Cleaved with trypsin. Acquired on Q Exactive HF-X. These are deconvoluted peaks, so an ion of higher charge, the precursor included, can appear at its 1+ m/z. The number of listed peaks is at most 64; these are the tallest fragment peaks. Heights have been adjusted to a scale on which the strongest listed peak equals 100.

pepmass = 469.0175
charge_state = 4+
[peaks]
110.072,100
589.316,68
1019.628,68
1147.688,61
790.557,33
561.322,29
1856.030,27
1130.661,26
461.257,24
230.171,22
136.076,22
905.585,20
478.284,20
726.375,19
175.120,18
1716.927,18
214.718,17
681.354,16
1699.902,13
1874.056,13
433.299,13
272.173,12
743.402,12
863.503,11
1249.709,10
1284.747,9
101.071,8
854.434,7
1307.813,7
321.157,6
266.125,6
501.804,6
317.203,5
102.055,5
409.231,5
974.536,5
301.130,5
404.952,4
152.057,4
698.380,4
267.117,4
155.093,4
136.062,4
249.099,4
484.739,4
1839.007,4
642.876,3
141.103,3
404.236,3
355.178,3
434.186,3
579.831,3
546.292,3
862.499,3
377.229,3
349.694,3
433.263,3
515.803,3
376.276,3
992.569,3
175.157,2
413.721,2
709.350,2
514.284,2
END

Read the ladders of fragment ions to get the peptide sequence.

The 4+ precursor at m/z 469.0175 corresponds to a neutral mass of 1872.041 Da.

The y-ion series, read from the C-terminus, with a start of 19.018 (water plus a proton):
y1 376.276: +357.258 = K(+229.16)
y2 433.299: +57.023 = G
y3 790.557: +357.258 = K(+229.16)
y4 905.585: +115.028 = D
y5 1019.628: +114.043 = N
y6 1147.688: +128.060 = Q
y7 1284.747: +137.059 = H
From the final y ion to the whole peptide (MH+): 588.30 = unidentified residues

Reading from the N-terminal end, the b series starts at a proton (1.007):
b1 317.203: +316.196 = S with the terminal +229.16
b2 404.236: +87.033 = S
b3 461.257: +57.021 = G
b4 589.316: +128.059 = Q
b5 726.375: +137.059 = H
b6 854.434: +128.059 = Q

[+229.1629]-SSGQHQNDK[+229.1629]GK[+229.1629] matches; calculated mass 1872.042 Da.

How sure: 99%
Marked peaks:
ion	m/z
immonium Q	101.071
immonium H	110.072
cleaved tag	230.171
internal-QH	266.125
b1	317.203
b5-NH3++	355.178
y1	376.276
b2	404.236
a3	433.263
y2	433.299
b3	461.257
b7++	484.739
y5-NH3++	501.804
a4	561.322
b4	589.316
y7++	642.876
a5	698.380
b5-NH3	709.350
b5	726.375
y3	790.557
b6	854.434
y4	905.585
y5	1019.628
y6-NH3	1130.661
y6	1147.688
y7	1284.747